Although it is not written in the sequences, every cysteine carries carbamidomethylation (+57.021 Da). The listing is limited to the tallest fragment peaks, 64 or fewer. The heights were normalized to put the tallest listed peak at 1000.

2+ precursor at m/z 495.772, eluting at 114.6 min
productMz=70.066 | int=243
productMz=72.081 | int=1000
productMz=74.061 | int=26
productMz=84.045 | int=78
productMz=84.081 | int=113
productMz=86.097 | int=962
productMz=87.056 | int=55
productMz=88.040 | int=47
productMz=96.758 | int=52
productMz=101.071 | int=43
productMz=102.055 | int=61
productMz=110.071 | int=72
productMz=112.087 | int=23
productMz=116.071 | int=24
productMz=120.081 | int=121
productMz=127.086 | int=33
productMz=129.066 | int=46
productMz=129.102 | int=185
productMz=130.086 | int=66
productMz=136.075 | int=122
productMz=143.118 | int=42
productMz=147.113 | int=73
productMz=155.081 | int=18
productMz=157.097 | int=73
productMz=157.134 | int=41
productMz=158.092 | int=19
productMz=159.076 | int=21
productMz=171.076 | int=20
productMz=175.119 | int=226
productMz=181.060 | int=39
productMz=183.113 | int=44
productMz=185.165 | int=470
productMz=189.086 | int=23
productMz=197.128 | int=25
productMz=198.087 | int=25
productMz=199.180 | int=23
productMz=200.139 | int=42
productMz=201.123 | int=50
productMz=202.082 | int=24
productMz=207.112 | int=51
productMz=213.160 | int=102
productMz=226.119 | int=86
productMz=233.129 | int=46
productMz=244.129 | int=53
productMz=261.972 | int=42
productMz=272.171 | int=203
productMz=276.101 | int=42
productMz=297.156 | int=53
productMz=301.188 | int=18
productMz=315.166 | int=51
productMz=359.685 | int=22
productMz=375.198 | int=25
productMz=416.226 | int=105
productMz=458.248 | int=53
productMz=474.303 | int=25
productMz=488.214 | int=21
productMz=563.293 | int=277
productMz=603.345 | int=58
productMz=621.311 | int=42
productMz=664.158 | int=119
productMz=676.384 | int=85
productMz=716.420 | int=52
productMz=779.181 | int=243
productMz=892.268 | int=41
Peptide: VGSAIFGSRP
P(correct): 0.99
Mods: none
Intensity explained: 54%
Bond coverage: 7 of 9
Peaks accounted for: y1 +P = 116.071, y2 +R = 272.171, y4 +GS = 416.226, y5 +F = 563.293, y6 +I = 676.384, b2 +VG = 157.097, b3 +S = 244.129, b4 +A = 315.166, b3-H2O = 226.119, b4-H2O = 297.156, a2 = 129.102, internal SA = 159.076, immonium P = 70.066, immonium V = 72.081, immonium L/I = 86.097, immonium R-NH3 = 112.087, immonium F = 120.081

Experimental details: The sample is from Trichoplax sp. H2. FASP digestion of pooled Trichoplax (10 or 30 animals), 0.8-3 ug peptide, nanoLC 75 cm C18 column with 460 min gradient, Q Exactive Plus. Sample details: material: whole animals. The proteins underwent trypsin digestion. Fragmentation by HCD.